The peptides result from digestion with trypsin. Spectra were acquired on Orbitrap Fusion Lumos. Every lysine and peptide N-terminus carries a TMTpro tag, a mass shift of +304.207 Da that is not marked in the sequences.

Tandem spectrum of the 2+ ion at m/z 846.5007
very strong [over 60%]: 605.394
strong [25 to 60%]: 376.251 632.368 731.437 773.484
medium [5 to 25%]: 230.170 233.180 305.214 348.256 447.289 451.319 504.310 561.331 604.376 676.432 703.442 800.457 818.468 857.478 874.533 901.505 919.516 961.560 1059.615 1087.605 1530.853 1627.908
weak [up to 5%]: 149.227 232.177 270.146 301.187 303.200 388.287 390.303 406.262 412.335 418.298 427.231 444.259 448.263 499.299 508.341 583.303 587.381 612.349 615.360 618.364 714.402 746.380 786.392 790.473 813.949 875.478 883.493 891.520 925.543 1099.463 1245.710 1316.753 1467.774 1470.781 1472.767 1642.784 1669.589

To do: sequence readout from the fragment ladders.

Given a precursor m/z of 846.5007 and a charge of 2+, the neutral mass equals 1690.987 Da.

The y series goes from the C-terminus, and its starting value is water plus a proton (19.018):
y1 451.319: +432.301 = K(+304.21)
y2 508.341: +57.022 = G
y3 605.394: +97.053 = P
y4 676.432: +71.038 = A
y5 773.484: +97.052 = P
y6 874.533: +101.049 = T
y7 961.560: +87.027 = S
y(n) 1245.710: +284.150 = possibly Q + R
y(n) 1316.753: +71.043 = A
Gap between the last y ion and the whole peptide (MH+): 375.24 = A with the terminal +304.21

Starting from a proton (1.007), the b series reads from the N-terminus:
b1 376.251: +375.244 = A with the terminal +304.21
b2 447.289: +71.038 = A
b3 504.310: +57.021 = G
b4 561.331: +57.021 = G
b5 632.368: +71.037 = A
b6 731.437: +99.069 = V
b7 818.468: +87.031 = S
b8 919.516: +101.048 = T
b10 1087.605: +168.089 = possibly A + P
Final b -> MH+ less water: 586.38 = an open gap

matched_peptide = AAGGAVSTPAPGK; calculated_mass = 1690.986 Da.

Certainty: 0.99
Annotation:
ion	m/z
y1	451.32
y2	508.34
y3	605.39
y4	676.43
y5	773.48
y6	874.53
y7	961.56
y11	1245.71
y12	1316.75
b1	376.25
b2	447.29
b3	504.31
b4	561.33
b5	632.37
b6	731.44
b7	818.47
b8	919.52
b10	1087.61
y3-H2O	587.38
b7-H2O	800.46
b8-H2O	901.51
a1	348.26
a5	604.38
a6	703.44
a7	790.47
a8	891.52
a10	1059.62
int TPA	270.15
tag ion	305.21